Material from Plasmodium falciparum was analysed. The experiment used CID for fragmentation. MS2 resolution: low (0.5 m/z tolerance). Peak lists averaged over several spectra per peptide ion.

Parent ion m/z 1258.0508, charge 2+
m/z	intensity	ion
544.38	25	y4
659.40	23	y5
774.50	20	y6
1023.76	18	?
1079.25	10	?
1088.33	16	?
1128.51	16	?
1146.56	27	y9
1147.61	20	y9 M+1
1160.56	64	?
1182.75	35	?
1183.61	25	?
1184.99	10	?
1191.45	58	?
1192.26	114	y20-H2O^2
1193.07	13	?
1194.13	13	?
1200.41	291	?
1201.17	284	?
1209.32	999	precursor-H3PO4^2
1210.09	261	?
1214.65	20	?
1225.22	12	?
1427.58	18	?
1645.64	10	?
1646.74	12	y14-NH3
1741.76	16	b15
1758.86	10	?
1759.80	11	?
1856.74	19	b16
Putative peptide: NQES[+79.9663]SILSNSNDEQDDDKKLR [outside chance]; NQESS[+79.9663]ILSNSNDEQDDDKKLR [outside chance]; NQESSILSNS[+79.9663]NDEQDDDKKLR [outside chance]; NQESSILS[+79.9663]NSNDEQDDDKKLR [outside chance]
Too few site-determining ions to place the modification firmly.